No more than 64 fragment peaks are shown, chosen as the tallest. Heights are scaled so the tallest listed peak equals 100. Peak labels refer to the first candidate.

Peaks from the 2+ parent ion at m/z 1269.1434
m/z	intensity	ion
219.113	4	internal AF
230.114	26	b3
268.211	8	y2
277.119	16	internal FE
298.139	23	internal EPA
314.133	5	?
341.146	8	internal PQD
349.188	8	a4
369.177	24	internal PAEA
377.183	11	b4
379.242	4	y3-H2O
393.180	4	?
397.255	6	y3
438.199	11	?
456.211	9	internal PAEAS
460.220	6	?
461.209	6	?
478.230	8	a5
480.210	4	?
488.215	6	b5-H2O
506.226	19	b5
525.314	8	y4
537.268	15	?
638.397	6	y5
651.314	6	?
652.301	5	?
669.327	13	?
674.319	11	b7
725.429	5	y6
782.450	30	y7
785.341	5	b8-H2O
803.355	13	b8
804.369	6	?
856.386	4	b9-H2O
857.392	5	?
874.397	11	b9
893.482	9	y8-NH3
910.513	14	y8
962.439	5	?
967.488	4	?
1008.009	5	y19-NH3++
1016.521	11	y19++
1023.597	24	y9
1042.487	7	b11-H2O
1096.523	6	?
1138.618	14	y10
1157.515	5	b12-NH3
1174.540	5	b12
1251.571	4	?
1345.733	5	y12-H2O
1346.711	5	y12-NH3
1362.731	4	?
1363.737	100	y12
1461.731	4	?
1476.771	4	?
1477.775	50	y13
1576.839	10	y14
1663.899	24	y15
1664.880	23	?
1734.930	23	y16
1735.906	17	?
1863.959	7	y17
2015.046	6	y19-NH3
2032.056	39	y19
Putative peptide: TGAFEPAEASVNPQDLQGSLQELK[Label:13C(6)15N(2)] - 0.99
Modifications: a heavy SILAC label on K24
Molecular formula: C103[13C]6H173N27[15N]2O40
Theoretical neutral mass: 2536.2537 Da
Precursor error: +7.3 ppm
Share of listed intensity explained: 80%
Backbone bonds with an ion: 18 of 23
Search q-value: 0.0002
From protein: Notchless protein homolog 1 (NLE1, Q9NVX2)
Species: Homo sapiens
Measured neutral mass: 2536.272 Da
Order taken from the database: T1-A3, P6-A7, P13-Q14, L23-K24

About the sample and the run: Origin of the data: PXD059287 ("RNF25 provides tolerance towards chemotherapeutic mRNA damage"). Sample from Homo sapiens. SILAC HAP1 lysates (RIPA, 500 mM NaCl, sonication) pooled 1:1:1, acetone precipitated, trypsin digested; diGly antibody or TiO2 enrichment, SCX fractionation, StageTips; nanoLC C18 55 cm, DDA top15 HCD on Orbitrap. Sample conditions: strain: HAP1; material: cells; dose: 5 µM; time: 4 hours; extract: diGly (ubiquitin remnant) peptide enrichment. The digesting enzyme was trypsin. Instrument and fragmentation method: Q Exactive Plus, HCD.